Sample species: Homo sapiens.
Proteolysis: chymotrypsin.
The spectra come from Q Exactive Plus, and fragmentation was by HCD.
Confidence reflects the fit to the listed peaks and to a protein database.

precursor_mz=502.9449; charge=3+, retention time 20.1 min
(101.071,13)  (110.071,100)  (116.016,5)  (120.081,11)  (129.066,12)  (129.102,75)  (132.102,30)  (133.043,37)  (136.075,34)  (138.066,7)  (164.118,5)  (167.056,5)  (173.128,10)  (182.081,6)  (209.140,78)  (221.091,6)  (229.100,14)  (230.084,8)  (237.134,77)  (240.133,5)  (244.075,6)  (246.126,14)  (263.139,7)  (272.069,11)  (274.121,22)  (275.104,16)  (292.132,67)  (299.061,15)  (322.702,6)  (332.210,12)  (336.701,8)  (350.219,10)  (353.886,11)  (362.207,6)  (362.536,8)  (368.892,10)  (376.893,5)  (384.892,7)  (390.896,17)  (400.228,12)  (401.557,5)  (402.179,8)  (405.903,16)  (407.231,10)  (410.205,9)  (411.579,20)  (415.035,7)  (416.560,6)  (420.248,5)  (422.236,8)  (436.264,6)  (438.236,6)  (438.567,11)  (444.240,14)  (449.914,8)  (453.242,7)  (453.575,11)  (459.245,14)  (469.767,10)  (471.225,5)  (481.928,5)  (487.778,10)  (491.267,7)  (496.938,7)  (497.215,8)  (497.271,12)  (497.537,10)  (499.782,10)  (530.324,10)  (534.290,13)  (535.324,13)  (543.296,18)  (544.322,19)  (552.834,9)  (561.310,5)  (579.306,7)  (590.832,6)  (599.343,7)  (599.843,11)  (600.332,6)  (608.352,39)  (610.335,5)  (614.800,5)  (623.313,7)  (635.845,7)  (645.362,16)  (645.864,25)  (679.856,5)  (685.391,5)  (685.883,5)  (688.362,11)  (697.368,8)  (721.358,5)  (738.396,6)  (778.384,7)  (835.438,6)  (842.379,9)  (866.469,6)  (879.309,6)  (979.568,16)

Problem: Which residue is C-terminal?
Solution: Leucine or isoleucine (L/I).

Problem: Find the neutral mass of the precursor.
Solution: By the relation M = (m/z − 1.00728) × 3, M is 1505.813 Da.

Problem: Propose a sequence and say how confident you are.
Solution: {"HVIKGHSKSIQC(cam)L": "99%"}

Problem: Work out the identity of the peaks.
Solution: y1 = 132.102 | y2 = 292.132 | y7 = 835.438 | y10++ = 579.306 | y11++ = 635.845 | y12++ = 685.391 | b2 = 237.134 | b3 = 350.219 | b6++ = 336.701 | b9++ = 487.778 | b10++ = 544.322 | b11++ = 608.352 | b12++ = 688.362 | y2-H2O = 274.121 | y3-H2O = 402.179 | b3-H2O = 332.210 | b10-H2O++ = 535.324 | b11-H2O++ = 599.343 | b11-NH3++ = 599.843 | b12-NH3++ = 679.856 | a2 = 209.140 | prec-H2O+++ = 496.938 | prec-NH3+++ = 497.271 | internal IKGH = 436.264 | Imm-Q = 101.071 | Imm-H = 110.071 | Imm-C(cam) = 133.043

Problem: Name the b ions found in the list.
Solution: b2, b3, b6, b9, b10, b11 and b12.

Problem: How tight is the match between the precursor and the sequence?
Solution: Theoretical m/z = 502.9452, thus error = -0.5 ppm.

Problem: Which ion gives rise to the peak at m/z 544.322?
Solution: m/z 544.322 corresponds to b10++, i.e. the first 10 residues (HVIKGHSKSI), charge 2+.